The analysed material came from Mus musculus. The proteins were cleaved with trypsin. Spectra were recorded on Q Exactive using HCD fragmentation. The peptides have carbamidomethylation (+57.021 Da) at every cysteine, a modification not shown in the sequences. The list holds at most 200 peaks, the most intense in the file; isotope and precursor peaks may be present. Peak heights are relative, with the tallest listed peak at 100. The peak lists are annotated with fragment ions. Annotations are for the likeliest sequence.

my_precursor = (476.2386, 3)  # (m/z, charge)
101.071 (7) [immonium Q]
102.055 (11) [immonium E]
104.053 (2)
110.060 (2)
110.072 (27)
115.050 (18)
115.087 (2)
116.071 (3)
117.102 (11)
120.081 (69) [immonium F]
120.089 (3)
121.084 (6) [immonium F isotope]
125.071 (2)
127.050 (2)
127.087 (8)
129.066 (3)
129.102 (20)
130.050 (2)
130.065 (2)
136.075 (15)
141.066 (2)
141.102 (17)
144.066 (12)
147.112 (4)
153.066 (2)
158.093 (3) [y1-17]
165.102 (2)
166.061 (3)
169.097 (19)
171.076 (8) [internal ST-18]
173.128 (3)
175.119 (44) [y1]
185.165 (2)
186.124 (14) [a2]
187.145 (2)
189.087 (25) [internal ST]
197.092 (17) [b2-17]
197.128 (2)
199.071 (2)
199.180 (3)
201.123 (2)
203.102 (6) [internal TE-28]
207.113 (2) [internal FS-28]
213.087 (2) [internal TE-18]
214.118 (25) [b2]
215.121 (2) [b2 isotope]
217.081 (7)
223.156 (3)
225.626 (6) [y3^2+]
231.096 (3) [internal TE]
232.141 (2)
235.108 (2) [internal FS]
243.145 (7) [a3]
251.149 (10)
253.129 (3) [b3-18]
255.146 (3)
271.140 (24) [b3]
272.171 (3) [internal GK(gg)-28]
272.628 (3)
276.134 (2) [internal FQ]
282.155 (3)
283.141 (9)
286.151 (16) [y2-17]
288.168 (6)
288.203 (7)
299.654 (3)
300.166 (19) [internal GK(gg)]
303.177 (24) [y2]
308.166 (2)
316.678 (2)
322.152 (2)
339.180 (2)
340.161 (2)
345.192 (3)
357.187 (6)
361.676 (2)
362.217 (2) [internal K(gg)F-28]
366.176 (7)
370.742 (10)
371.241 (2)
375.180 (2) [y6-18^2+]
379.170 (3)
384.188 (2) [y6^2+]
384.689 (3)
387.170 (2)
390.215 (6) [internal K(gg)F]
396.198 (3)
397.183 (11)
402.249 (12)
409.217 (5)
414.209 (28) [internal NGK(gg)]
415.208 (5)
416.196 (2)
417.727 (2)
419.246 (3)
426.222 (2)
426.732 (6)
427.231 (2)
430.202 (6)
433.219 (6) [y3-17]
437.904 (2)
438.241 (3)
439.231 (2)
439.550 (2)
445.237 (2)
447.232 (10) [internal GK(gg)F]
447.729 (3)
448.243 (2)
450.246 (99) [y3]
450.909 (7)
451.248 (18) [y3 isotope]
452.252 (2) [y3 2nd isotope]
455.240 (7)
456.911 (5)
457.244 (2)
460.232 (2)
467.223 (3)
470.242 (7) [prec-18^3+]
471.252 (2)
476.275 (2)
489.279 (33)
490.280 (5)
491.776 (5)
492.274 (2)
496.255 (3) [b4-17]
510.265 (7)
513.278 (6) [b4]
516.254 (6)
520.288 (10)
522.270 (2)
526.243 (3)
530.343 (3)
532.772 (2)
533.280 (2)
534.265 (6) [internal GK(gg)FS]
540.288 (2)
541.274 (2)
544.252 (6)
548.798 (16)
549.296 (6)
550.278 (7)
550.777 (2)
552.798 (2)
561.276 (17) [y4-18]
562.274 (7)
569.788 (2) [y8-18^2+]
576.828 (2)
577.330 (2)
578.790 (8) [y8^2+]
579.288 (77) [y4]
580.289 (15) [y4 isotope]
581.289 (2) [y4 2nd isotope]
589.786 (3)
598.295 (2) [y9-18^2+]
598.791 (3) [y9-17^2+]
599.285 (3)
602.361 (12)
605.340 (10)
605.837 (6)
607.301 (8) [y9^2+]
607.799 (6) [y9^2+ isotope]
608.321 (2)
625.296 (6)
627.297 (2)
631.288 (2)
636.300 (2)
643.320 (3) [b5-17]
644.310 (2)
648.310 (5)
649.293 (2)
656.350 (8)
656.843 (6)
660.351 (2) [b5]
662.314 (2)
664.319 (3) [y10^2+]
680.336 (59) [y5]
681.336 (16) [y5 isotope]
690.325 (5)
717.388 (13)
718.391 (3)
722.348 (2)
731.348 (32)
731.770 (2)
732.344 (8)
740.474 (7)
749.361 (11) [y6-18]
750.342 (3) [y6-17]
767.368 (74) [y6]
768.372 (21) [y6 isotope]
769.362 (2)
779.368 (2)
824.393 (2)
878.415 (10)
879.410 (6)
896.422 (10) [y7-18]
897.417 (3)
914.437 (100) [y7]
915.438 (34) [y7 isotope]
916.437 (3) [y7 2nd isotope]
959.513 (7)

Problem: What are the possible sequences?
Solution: VNGK(gg)FSTEFQR
ID confidence: almost certain, 99%

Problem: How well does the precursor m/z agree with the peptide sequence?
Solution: The theoretical m/z is 476.2406, which gives an error of -4.3 ppm.

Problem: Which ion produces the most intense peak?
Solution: At m/z 914.437: y7, corresponding to the last 7 residues (FSTEFQR), charge 1+.

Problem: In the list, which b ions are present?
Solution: b2, b3, b4 and b5.

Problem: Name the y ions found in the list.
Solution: y1, y2, y3, y4, y5, y6, y7, y8, y9 and y10.